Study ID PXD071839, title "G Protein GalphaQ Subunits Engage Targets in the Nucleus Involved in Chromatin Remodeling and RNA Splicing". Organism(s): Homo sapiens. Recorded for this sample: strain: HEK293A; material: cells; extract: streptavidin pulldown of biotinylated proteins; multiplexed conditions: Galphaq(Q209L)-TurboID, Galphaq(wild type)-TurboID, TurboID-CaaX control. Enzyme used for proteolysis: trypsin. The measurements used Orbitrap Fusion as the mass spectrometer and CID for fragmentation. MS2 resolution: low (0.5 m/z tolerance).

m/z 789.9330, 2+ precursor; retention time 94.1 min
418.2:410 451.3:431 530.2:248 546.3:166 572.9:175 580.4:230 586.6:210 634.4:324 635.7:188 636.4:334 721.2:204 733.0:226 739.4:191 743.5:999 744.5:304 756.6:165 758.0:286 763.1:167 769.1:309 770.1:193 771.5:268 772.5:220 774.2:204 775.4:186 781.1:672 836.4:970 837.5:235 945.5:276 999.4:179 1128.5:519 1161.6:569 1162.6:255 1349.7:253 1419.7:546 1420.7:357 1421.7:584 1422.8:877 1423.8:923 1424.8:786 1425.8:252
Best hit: [TMTpro]-LSESDYEK[TMTpro] 99%
Monoisotopic mass: 1577.8434 Da
Error: +5.1 ppm
Cleavages seen: 5 of 7
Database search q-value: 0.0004
Protein: Centromere protein F (CENPF, P49454)
Protein's organism: Homo sapiens
Measured neutral mass: 1577.851 Da
What each peak is:
mz,ion
418.2,b1+
451.3,y1+
580.4,y2+
634.4,b3+
743.5,y3+
744.5,y3+ M+1
781.1,p-H2O++
836.4,b5+
837.5,b5+ M+1
945.5,y5+
999.4,b6+
1128.5,b7+
1161.6,y7+
1162.6,y7+ M+1